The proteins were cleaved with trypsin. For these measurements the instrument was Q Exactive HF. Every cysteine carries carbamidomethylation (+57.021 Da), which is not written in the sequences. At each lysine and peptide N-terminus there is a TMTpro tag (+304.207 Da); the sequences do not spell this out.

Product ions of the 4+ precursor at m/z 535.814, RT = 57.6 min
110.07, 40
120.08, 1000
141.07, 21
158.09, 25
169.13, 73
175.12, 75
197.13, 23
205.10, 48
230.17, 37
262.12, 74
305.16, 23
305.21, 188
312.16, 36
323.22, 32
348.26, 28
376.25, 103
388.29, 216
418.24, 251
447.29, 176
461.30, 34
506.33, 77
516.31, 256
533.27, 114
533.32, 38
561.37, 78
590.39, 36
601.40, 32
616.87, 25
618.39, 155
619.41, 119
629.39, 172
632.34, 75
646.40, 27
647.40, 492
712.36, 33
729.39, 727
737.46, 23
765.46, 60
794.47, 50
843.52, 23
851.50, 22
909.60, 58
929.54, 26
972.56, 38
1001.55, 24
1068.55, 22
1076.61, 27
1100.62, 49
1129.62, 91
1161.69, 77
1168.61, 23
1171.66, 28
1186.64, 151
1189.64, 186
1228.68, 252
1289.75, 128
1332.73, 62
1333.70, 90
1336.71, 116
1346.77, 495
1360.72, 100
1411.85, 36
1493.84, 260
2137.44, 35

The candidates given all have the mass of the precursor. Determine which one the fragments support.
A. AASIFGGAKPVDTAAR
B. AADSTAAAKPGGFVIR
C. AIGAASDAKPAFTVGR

Result: A, AASIFGGAKPVDTAAR.

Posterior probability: 99%
Fragment ions:
Imm-F	120.08
y1-NH3	158.09
int. PV-CO	169.13
y1	175.12
int. PV	197.13
int. FG	205.10
int. FGG	262.12
whole tag	305.21
int. PVD	312.16
a1	348.26
b1	376.25
y4	418.24
b2	447.29
a3	506.33
b3-H2O	516.31
y5	533.27
int. GAK	561.37
int. AKP	601.40
y9(2+)	616.87
int. GGAK	618.39
a4	619.41
b4-H2O	629.39
y6	632.34
b4	647.40
y7-NH3	712.36
y7	729.39
b5	794.47
b6	851.50
y8	1161.69
y10	1289.75
y11	1346.77
b9	1411.85
y12	1493.84